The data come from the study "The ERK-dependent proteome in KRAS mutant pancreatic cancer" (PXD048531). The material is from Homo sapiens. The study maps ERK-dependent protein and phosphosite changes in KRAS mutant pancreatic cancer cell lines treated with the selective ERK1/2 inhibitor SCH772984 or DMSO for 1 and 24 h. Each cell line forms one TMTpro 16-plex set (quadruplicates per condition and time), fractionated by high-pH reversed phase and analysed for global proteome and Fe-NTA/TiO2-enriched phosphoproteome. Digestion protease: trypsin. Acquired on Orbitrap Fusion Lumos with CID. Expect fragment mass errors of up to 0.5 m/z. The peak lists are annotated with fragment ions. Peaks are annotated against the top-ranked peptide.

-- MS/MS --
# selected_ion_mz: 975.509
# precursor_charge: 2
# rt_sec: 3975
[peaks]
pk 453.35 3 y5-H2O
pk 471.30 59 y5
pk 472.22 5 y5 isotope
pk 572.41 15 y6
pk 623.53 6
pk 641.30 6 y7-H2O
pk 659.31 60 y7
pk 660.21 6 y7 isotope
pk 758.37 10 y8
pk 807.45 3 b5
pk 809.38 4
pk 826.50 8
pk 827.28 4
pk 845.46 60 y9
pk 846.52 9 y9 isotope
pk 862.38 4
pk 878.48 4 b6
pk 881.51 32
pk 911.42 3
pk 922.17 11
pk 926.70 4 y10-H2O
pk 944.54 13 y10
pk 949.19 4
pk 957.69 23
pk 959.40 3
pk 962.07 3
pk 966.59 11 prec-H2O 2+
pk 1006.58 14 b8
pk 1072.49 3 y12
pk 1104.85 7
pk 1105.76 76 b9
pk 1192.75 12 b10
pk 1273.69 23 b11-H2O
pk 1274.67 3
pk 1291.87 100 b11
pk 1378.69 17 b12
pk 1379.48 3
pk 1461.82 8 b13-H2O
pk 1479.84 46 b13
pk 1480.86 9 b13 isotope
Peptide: [+304.2071]-EASSQAGAVSVSTPNAGL
Confidence in the match: fairly high, 90%
Runners-up: nothing close
Formula: C75[13C]7H137N21[15N]2O31; Theoretical neutral mass: 1949.0026 Da; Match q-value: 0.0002; Precursor neutral mass: 1949.003 Da; Residues the ladder does not order: E1-Q5, G7-A8, P14-L18